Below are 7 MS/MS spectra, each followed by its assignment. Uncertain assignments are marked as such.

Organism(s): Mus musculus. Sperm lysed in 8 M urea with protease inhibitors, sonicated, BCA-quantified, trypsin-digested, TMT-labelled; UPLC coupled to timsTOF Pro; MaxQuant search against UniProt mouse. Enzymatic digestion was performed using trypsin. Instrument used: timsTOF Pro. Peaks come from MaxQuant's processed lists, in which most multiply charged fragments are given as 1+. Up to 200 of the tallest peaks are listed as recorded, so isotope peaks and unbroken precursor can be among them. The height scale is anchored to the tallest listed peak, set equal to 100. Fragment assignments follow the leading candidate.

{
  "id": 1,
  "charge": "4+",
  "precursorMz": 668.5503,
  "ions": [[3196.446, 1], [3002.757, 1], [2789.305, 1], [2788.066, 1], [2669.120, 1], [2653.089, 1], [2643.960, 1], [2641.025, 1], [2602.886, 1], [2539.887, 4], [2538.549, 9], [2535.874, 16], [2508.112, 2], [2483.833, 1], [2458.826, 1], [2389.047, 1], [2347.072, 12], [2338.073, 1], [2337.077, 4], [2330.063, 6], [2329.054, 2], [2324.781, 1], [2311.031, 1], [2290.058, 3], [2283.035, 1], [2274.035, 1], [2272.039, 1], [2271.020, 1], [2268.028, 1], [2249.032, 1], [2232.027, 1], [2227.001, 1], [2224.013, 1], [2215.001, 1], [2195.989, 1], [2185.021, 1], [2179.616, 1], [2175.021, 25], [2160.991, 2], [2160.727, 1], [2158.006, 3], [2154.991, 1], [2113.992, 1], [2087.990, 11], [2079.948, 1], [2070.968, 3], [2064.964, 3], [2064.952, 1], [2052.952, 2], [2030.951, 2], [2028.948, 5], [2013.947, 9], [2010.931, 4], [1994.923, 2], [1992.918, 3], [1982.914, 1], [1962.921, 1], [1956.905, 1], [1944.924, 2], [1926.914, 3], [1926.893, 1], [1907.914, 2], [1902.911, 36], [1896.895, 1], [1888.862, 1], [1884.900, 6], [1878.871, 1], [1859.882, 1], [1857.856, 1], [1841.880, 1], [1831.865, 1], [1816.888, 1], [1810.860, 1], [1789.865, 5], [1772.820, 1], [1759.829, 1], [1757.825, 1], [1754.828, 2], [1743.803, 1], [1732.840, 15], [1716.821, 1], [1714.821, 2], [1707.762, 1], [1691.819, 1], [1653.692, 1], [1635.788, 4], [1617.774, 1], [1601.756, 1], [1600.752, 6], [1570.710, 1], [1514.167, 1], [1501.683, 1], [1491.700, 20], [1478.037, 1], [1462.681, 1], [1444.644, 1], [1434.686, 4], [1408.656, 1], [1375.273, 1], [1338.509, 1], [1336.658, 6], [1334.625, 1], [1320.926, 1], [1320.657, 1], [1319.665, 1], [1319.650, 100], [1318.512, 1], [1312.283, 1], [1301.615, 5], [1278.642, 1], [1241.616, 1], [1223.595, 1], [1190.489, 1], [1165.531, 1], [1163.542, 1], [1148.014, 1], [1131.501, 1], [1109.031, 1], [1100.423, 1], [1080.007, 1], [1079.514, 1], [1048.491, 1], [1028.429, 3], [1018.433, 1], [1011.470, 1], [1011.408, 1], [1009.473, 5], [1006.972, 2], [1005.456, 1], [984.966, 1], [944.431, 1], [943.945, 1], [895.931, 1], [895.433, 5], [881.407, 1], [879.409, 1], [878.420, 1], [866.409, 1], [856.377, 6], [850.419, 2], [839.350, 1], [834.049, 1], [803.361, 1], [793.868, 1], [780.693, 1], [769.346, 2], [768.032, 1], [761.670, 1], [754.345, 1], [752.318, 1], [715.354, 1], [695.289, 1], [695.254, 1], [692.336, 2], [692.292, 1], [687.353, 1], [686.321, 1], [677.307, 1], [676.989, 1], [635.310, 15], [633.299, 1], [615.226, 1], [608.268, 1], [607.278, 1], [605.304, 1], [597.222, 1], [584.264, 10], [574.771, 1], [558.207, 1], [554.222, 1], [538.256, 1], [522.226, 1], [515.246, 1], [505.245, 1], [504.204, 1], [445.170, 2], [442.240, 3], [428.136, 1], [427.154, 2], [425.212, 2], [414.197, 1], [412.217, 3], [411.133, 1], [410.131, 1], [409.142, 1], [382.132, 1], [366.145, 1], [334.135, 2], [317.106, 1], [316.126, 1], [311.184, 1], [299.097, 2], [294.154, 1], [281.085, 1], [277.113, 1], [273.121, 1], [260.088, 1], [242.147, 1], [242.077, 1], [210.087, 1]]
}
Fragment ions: no assignments
ID: unidentified

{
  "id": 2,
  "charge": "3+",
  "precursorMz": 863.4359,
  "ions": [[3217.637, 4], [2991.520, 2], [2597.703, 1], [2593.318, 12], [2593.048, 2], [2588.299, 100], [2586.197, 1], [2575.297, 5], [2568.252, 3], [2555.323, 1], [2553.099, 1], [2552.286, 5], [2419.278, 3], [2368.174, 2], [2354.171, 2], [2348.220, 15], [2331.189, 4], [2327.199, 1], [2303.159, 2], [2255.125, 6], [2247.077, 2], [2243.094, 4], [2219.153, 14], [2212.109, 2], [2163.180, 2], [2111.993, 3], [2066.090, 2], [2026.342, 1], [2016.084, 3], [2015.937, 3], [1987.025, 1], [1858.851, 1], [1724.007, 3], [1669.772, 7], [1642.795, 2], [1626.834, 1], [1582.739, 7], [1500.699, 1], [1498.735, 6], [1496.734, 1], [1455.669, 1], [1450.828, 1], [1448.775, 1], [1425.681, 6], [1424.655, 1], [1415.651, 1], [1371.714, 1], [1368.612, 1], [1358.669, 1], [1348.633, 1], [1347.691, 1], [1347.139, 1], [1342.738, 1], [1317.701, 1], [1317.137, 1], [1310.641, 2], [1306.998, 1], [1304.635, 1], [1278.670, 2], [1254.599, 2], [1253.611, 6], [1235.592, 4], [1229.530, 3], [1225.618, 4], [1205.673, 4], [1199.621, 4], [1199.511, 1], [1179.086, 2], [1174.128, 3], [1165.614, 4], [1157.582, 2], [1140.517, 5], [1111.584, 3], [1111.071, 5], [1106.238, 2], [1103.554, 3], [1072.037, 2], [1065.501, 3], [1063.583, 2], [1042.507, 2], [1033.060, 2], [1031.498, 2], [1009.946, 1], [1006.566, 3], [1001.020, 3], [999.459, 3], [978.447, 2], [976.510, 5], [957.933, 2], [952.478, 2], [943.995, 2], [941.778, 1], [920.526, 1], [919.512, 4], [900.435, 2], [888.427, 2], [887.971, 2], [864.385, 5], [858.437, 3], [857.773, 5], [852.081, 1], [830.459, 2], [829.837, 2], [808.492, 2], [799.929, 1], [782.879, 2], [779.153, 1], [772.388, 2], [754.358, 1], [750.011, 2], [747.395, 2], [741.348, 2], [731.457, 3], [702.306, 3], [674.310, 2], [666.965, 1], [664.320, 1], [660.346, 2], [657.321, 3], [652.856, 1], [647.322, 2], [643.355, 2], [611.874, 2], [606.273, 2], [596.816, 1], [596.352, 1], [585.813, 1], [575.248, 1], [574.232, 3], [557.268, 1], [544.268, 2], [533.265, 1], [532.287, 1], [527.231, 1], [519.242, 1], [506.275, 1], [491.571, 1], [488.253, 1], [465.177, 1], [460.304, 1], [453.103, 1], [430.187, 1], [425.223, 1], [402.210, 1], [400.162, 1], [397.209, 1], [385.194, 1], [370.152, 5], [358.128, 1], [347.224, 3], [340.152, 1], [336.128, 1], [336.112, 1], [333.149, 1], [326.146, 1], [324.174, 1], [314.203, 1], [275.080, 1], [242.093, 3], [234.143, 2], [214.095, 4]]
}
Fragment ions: 1065.501 y9, 533.265 y9 2+, 647.322 y11 2+, 772.388 y13 2+, 1001.020 y17 2+, 2331.189 y20, 1157.582 b21 2+, 857.773 prec-NH3 3+, 2588.299 prec
ID: ASVDTNRSTLHLVETVDAFQEQK, probability 0.25

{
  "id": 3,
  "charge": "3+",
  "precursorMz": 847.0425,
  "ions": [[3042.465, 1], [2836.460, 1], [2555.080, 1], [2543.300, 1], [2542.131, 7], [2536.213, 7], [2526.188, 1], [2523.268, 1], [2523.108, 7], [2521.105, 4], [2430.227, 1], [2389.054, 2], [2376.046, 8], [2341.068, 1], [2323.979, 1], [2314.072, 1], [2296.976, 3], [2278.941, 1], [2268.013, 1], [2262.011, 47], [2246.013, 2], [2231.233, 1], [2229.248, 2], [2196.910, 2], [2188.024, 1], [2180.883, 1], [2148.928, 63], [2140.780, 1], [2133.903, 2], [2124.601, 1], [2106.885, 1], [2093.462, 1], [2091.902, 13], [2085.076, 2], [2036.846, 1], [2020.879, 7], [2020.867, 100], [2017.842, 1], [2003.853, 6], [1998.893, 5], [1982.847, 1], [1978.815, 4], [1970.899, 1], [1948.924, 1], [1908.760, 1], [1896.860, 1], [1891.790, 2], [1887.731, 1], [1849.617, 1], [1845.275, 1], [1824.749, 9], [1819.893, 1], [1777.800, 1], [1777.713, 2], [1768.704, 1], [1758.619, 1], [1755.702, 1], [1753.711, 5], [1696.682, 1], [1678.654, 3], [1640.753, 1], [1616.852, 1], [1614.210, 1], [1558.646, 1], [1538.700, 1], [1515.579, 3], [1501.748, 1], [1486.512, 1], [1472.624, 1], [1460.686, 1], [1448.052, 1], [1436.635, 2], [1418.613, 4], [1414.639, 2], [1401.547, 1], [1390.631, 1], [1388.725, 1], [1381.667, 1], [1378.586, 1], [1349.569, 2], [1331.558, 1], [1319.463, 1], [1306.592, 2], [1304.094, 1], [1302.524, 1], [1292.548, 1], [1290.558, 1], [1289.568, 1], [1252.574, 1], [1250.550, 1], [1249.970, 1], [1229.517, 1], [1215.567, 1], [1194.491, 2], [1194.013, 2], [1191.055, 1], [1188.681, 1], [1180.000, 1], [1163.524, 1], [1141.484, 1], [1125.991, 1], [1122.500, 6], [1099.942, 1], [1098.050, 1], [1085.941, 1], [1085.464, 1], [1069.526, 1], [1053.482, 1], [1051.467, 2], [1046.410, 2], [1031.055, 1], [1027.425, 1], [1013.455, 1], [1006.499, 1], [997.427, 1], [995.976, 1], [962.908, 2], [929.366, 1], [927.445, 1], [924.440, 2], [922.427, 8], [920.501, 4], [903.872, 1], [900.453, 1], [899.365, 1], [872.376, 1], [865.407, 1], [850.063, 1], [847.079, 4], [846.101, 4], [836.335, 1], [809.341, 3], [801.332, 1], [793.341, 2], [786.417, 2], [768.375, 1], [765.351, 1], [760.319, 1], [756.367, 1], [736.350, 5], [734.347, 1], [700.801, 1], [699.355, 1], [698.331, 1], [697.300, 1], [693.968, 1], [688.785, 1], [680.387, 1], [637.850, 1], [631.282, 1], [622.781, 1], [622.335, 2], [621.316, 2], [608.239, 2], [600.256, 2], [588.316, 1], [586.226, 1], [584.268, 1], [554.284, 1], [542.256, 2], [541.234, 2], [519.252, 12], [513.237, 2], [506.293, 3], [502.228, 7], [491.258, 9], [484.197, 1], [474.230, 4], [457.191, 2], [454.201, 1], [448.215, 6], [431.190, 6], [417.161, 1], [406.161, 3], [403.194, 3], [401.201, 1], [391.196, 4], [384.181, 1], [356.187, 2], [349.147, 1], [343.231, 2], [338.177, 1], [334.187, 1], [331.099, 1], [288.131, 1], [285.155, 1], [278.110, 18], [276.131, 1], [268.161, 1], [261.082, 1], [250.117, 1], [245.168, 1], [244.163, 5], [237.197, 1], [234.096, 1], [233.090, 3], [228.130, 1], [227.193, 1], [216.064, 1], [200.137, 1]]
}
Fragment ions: no assignments
ID: none found

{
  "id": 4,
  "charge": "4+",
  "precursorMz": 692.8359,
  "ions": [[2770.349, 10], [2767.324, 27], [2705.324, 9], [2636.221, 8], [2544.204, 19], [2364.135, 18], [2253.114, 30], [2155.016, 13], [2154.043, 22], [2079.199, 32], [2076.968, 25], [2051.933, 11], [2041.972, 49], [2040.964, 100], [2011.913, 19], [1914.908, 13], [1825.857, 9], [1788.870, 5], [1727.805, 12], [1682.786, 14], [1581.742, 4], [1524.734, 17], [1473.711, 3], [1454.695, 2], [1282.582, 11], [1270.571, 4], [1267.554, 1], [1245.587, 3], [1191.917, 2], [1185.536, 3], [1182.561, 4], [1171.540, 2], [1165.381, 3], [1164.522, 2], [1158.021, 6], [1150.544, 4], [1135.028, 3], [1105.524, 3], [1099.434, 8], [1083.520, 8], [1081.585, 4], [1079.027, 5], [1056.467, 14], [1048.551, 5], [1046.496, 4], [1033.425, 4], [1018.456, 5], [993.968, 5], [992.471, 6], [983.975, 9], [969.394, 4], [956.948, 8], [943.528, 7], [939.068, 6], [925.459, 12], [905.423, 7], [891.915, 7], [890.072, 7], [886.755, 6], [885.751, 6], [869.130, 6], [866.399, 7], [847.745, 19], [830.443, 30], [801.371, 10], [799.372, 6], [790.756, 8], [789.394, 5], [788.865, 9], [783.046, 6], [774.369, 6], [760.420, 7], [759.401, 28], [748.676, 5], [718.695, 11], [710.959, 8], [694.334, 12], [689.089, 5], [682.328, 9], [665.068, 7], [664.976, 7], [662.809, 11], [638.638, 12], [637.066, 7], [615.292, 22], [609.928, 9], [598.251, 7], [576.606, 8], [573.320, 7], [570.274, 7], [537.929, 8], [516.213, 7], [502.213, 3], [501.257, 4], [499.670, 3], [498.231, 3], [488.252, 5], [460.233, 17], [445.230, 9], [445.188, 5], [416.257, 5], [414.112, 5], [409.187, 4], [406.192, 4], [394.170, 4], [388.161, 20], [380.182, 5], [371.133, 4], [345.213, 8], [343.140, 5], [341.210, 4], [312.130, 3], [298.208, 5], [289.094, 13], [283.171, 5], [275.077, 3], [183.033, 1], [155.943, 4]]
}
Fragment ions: no assignments
ID: no reliable match

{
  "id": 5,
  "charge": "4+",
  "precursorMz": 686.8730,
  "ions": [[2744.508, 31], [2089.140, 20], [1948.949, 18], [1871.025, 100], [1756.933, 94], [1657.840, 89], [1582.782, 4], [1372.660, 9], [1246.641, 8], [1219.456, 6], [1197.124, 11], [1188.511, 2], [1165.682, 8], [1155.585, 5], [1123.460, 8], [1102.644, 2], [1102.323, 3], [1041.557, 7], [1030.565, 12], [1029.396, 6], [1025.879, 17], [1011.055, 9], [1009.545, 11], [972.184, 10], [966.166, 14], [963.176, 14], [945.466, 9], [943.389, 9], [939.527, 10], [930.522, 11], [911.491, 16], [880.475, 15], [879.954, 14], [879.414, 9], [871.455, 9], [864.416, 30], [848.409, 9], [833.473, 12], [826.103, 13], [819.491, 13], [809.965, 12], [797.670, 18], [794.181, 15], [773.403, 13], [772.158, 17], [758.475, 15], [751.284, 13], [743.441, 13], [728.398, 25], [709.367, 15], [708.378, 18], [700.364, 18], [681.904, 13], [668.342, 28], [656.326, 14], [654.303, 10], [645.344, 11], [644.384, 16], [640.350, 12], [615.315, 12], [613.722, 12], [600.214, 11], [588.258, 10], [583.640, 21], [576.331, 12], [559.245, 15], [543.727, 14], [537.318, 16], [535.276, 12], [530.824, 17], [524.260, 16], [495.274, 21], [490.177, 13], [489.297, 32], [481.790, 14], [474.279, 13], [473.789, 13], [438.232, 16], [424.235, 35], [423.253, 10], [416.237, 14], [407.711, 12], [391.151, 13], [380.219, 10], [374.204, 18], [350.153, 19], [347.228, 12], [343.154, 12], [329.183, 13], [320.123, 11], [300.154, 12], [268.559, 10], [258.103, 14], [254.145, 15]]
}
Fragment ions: no assignments
ID: no confident match

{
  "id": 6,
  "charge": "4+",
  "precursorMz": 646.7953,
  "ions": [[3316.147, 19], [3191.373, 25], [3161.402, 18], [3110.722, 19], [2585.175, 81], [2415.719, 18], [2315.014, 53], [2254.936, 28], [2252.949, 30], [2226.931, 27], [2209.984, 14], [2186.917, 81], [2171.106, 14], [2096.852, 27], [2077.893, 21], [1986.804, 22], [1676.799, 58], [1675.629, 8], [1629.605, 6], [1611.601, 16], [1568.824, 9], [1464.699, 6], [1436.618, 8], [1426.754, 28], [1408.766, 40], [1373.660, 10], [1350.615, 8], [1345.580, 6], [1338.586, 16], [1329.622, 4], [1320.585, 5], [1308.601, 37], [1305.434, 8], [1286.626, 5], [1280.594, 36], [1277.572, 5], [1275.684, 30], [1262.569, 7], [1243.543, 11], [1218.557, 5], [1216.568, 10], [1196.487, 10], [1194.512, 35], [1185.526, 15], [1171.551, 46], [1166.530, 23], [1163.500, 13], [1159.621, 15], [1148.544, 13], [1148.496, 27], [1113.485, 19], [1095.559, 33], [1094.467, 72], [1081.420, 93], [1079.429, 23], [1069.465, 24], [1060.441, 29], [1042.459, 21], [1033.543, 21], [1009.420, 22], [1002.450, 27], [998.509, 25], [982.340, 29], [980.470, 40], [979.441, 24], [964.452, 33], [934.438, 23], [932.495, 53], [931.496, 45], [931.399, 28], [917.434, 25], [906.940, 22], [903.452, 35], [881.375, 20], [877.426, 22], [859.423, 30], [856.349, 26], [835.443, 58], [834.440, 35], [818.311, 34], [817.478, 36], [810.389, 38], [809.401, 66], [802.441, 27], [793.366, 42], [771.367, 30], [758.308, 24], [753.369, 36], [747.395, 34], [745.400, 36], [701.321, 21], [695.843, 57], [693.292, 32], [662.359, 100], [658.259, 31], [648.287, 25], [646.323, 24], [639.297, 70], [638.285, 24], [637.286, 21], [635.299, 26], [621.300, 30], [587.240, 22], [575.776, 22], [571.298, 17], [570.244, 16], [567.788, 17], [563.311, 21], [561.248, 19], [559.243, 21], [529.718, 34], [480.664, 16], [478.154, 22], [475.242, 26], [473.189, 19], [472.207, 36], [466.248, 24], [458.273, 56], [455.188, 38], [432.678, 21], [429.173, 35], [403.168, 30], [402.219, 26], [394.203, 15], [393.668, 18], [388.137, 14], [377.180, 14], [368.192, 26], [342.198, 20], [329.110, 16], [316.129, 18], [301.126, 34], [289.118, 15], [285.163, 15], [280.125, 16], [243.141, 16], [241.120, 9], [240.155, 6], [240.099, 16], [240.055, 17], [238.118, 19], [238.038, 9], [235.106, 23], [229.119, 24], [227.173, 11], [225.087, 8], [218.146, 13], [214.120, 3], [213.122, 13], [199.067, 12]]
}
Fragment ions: no assignments
ID: none found

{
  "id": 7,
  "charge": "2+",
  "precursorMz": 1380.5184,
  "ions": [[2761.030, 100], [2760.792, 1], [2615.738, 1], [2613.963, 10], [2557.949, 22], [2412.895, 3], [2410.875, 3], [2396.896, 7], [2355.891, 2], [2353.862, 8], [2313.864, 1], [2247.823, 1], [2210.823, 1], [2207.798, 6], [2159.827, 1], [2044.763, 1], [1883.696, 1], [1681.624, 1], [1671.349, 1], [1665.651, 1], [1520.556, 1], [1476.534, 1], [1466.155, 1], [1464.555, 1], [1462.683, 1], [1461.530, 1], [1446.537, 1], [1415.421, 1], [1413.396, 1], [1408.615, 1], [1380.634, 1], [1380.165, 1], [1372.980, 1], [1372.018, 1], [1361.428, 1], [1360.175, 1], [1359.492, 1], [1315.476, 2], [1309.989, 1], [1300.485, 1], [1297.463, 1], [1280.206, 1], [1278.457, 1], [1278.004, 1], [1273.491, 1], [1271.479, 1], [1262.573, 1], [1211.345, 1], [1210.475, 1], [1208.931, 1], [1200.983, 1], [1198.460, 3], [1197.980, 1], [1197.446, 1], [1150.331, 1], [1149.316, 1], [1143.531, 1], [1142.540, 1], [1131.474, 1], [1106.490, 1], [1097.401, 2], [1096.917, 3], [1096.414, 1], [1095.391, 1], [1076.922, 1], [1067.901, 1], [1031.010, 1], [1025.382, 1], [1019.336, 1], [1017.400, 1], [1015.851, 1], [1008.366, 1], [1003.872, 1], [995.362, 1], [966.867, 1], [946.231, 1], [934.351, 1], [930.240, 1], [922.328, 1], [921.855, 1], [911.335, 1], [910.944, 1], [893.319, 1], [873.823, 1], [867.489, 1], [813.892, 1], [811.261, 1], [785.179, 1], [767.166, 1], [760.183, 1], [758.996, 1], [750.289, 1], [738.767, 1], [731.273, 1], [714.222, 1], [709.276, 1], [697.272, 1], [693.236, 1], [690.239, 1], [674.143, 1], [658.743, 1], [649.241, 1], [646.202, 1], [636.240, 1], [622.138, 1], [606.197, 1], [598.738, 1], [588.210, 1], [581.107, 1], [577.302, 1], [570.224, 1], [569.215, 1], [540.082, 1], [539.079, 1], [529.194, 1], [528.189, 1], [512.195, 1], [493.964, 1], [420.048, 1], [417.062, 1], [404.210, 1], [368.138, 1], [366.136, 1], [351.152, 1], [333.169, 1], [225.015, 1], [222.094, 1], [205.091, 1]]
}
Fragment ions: no assignments
ID: no confident match